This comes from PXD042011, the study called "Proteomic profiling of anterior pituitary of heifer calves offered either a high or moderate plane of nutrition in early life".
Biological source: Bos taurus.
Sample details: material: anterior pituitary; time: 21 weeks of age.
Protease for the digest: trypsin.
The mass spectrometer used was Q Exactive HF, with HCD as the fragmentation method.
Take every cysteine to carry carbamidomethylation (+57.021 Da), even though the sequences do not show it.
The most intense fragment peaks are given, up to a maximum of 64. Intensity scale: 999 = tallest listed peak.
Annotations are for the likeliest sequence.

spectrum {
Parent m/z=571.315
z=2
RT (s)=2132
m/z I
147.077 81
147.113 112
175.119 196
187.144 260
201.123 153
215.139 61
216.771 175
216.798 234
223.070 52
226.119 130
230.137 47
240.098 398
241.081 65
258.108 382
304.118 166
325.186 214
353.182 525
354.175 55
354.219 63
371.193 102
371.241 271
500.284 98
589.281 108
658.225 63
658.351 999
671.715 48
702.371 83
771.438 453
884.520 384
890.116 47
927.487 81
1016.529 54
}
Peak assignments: 175.119 y1+ +R, 371.241 y3+ +PV, 500.284 y4+ +E, 658.351 y6+ +SA, 771.438 y7+ +L, 884.520 y8+ +L, 258.108 b2+ +EQ, 371.193 b3+ +L, 240.098 b2-H2O+, 241.081 b2-NH3+, 353.182 b3-H2O+, 201.123 int(LS)
Rank 1: EQLLSAEPVR - 0.99
PTMs: none
Formula: C49H84N14O17
Calculated monoisotopic mass: 1140.6139 Da
Share of listed intensity explained: 65%
Bonds covered: 6 of 9
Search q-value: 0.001
Taxon: Bos taurus